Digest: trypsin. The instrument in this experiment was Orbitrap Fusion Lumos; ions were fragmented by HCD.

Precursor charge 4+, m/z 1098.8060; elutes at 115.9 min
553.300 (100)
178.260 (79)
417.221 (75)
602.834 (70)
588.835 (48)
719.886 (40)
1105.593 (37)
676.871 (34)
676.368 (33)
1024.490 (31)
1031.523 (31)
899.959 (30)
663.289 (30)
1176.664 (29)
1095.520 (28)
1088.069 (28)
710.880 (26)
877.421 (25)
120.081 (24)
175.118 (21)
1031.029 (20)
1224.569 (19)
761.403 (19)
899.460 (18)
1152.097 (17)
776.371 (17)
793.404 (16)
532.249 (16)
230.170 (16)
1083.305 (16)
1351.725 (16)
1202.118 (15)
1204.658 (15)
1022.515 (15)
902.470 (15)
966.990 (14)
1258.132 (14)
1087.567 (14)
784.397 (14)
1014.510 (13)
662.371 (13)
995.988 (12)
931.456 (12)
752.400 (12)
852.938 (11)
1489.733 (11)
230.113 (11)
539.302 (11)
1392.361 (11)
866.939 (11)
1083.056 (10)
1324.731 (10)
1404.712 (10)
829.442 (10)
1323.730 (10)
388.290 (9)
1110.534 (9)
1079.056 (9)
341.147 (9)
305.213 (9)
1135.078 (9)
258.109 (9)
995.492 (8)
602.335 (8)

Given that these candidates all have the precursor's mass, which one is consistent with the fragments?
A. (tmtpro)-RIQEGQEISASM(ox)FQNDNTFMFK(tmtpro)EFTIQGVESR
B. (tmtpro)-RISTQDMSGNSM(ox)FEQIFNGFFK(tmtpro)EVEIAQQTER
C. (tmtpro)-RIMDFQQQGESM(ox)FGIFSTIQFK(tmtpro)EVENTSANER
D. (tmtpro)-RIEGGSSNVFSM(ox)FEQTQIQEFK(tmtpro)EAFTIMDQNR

Pick D, (tmtpro)-RIEGGSSNVFSM(ox)FEQTQIQEFK(tmtpro)EAFTIMDQNR. Ion matches (b and y): 3 for A, 1 for B, 6 for C and 25 for D.

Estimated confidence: confident, 99%
Peak annotations:
  120.081 F immonium
  175.118 y1
  230.113 internal QT
  258.109 internal EQ
  305.213 cleaved tag
  417.221 y3
  532.249 y4
  553.300 b8++
  602.834 b9++
  663.289 y5
  676.368 b10++
  676.871 b10++ isotope
  710.880 b11-H2O++
  719.886 b11++
  776.371 y6
  784.397 b12-H2O++
  793.404 b12++
  866.939 b13++
  877.421 y7
  902.470 y12++
  931.456 b14++
  966.990 y13++
  995.492 b15++
  995.988 b15++ isotope
  1022.515 y14-NH3++
  1024.490 y8
  1031.029 y14++
  1031.523 y14++ isotope
  1079.056 y15-NH3++
  1087.567 y15++
  1088.069 y15++ isotope
  1095.520 y9
  1105.593 b8
  1176.664 a9
  1202.118 y17++
  1204.658 b9
  1224.569 y10
  1323.730 a10
  1324.731 a10 isotope
  1351.725 b10